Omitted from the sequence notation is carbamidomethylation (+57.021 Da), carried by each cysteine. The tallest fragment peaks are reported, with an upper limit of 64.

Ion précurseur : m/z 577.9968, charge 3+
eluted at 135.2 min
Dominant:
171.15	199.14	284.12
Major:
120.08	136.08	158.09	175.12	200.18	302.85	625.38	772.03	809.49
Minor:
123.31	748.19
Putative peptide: VVVPADLDNAISLHIR - 90%
Mods: none
Theoretical neutral mass: 1730.9679 Da
Precursor mass error: +0.4 ppm
Backbone bonds with an ion: 4 of 15
Stretches of unproven order: V3-N9, A10-I11, S12-I15
Ions assigned: y1-NH3 158.09, a2 171.15, y1 175.12, b2 199.14, int. PAD 284.12, y5 625.38, y7 809.49

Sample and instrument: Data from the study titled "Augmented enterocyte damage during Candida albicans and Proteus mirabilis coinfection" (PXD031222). Organisms in this study: Candida albicans and Proteus mirabilis HI4320. Conditions of this sample: strain: HI4320; medium: KBM cell culture medium; treatment: none (unconditioned medium); time: 5 h. Proteins were subjected to digestion with trypsin. Mass spectrometer: Q Exactive HF.